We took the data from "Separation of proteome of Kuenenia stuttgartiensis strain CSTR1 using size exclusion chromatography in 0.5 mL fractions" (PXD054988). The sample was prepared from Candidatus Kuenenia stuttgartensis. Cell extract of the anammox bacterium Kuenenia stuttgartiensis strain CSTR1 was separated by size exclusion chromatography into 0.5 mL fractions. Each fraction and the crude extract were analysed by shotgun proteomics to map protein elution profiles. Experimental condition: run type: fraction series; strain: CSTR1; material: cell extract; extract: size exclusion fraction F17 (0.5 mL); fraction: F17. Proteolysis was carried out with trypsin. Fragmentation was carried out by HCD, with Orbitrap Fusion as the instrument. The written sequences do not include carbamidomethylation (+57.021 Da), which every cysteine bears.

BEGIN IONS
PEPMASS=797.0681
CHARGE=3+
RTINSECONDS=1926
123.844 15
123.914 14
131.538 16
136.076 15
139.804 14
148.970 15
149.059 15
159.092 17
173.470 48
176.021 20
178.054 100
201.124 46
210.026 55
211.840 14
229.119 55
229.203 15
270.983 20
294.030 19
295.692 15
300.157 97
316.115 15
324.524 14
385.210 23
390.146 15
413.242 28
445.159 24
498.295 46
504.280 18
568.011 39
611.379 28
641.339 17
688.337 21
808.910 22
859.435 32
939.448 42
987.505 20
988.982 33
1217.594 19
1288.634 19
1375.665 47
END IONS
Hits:
1) DLAIVCTGAISATEQAFHSIER - 99%
Modified residues: only the fixed ones; Calculated monoisotopic mass: 2388.1744 Da; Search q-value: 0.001; Protein's organism: Kuenenia stuttgartiensis; Observed mass: 2388.182 Da; Peptide ends: one end was not made by the enzyme; Order not fixed by the main ion series: D1-L2, C6-T7, G8-I10, T13-E14, Q15-F17, S19-R22
What each peak is: {"300.157": "b3", "229.119": "b2", "1375.665": "y12", "201.124": "a2", "939.448": "y17 2+", "988.982": "y18 2+", "413.242": "b4", "808.910": "y15 2+", "688.337": "y12 2+", "987.505": "y8", "1288.634": "y11", "1217.594": "y10", "504.280": "y4", "641.339": "y5", "390.146": "internal CTGA"}